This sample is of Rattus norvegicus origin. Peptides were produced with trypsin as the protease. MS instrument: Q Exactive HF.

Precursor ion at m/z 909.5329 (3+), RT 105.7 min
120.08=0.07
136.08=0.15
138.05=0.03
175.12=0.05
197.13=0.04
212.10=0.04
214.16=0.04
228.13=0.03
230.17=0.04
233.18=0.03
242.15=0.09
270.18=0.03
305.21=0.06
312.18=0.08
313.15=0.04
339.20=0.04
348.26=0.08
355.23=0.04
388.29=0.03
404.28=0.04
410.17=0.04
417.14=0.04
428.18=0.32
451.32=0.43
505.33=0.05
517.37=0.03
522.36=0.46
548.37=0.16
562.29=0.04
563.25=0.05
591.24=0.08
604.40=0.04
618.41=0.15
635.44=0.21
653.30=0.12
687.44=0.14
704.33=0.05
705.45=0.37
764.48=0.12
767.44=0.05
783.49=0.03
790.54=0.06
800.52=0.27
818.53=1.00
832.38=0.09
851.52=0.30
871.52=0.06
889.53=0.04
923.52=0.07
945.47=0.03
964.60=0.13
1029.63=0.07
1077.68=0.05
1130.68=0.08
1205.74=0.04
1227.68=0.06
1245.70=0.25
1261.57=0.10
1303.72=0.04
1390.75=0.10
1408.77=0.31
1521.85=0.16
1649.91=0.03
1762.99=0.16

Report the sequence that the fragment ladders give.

The precursor sits at m/z 909.5329 with charge 3+, so the neutral mass is 2725.577 Da.

y-ion series, C-terminus onward, starting at 19.018 (water plus a proton):
y1 451.32: +432.30 = K(+304.21)
y2 522.36: +71.04 = A
y3 635.44: +113.08 = L/I
y4 764.48: +129.04 = E
y5 851.52: +87.04 = S
y6 964.60: +113.08 = L/I
y7 1077.68: +113.08 = L/I
y8 1205.74: +128.06 = Q
MH+ - last y ion: 1520.84 = an unassigned stretch

b series, N-terminal residue first, counted from a proton (1.007):
b2 505.33: +504.32 = perhaps L/I + S, or T + V, after taking off the terminal +304.21 (order unknown)
b3 618.41: +113.08 = L/I
b4 705.45: +87.04 = S
b5 818.53: +113.08 = L/I
b7 1029.63: +211.10 = perhaps N + P (order unknown)
b8 1130.68: +101.05 = T
b9 1245.70: +115.02 = D
b10 1408.77: +163.07 = Y
b11 1521.85: +113.08 = L/I
b12 1649.91: +128.06 = Q
b13 1762.99: +113.08 = L/I

The steps fix (504.32 Da)LSL(211.10 Da)TDYLQLLSELAK[TMTpro], where a mass stands for residues that they leave open. Any L could be I.

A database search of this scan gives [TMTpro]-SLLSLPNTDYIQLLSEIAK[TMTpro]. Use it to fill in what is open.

504.32 Da is [TMTpro]-SL, whose residues add up to 504.323.
211.10 Da is PN, whose residues add up to 211.096.
Calculated mass 2725.576 Da; observed 2725.577 Da.

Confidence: confident
Assigned peaks:
  451.32 y1
  522.36 y2
  635.44 y3
  764.48 y4
  851.52 y5
  964.60 y6
  1077.68 y7
  1205.74 y8
  505.33 b2
  618.41 b3
  705.45 b4
  818.53 b5
  1029.63 b7
  1130.68 b8
  1245.70 b9
  1408.77 b10
  1521.85 b11
  1649.91 b12
  1762.99 b13
  687.44 b4-H2O
  800.52 b5-H2O
  1227.68 b9-H2O
  1390.75 b10-H2O
  790.54 a5
  212.10 internal PN
  214.16 internal IQ-CO
  242.15 internal IQ
  313.15 internal PNT
  355.23 internal IQL
  428.18 internal PNTD
  591.24 internal PNTDY
  704.33 internal PNTDYI
  136.08 imm. Y
  305.21 whole tag